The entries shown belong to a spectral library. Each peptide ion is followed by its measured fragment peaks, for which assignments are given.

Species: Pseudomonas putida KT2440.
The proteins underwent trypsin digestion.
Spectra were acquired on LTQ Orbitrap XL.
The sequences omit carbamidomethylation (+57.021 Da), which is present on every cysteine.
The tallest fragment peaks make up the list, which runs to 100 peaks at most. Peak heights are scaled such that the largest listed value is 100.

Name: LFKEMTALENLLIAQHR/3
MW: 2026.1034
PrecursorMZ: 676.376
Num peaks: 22
175.12 18 y1
233.16 26 a2
261.16 5 b2
276.17 5 int FK
312.18 8 y2
312.68 8 y5(2+)
440.24 15 y3
511.27 77 y4
515.29 11
518.30 7 b4
589.29 2 b10(2+)
624.36 100 y5
737.44 68 y6
821.43 13 b7
850.53 9 y7
883.98 9 y15(2+)
884.49 13
934.50 6 b8
964.56 16 y8
1063.55 2 b9
1093.61 6 y9
1177.58 11 b10
Probability: 0.99

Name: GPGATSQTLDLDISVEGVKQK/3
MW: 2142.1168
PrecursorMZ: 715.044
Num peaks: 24
155.08 16 b2
201.12 8 int IS
210.02 35
212.10 51 b3
229.12 16 int LD
255.14 54 a4
283.14 26 b4
403.27 23 y3
437.75 14 y8(2+)
559.35 45 y5
688.40 46 y6
697.98 17
772.92 15 y14(2+)
787.47 31 y7
874.50 100 y8
880.47 21 y16(2+)
928.44 14 b10
931.00 30 y17(2+)
931.49 28
987.57 26 y9
995.54 7
1102.60 26 y10
1156.54 48 b12
1330.72 8 y12
Probability: 0.99

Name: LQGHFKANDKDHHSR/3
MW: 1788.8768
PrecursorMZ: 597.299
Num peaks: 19
131.12 37
195.09 7 int GH
242.15 22 b2
268.64 26 y4(2+)
390.20 29 y6(2+)
399.21 23 y3
516.92 40 y13(3+)
536.27 63 y4
553.60 16
553.93 51
559.60 14 y14(3+)
585.62 41
591.30 25 p-H2O(3+)
591.63 41 p-NH3(3+)
591.96 13
604.29 14 y10(2+)
651.30 16 y5
677.83 41 y11(2+)
774.87 100 y13(2+)
Probability: 0.99

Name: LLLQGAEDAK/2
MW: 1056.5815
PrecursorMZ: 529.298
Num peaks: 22
84.08 5 imm K-NH3
86.10 100 imm L/I
129.10 8 y1-H2O
131.12 3
147.11 3 y1
157.13 11
185.13 6
199.18 63 a2
218.15 14 y2
227.17 49 b2
242.15 6 int LQ
333.18 1 y3
590.28 36 y6
632.29 5
679.36 2
700.32 3 y7-H2O
701.31 19 y7-NH3
718.34 13 y7
761.34 7
831.42 35 y8
874.43 7
944.50 3 y9
Probability: 0.99

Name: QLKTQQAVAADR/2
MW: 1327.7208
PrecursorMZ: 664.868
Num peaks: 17
129.10 39
175.12 24 y1
196.14 2
197.13 2
214.16 13 a2
224.14 5 b2-H2O
432.22 9 y4
531.29 4 y5
544.30 21 y10(2+)
602.32 7 y6
647.35 2
655.86 87 p-H2O(2+)
656.36 100 p-NH3(2+)
730.38 7 y7
858.43 12 y8
959.49 30 y9
1087.59 12 y10
Probability: 0.99

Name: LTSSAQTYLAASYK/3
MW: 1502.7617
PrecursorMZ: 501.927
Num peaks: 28
110.07 5
115.09 4
120.08 8
129.10 25 y1-H2O
136.08 100 imm Y
147.11 15 y1
175.12 14
187.14 8 a2
215.14 8 b2
249.16 5
274.19 19
310.18 5 y2
360.19 8
388.19 5
397.21 6 y3
451.27 2
468.24 9 y4
472.23 4
499.32 13
510.25 4
539.28 33 y5
562.30 5
590.27 7
596.38 20
610.21 4
652.37 32 y6
738.39 2
815.42 8 y7
Probability: 0.99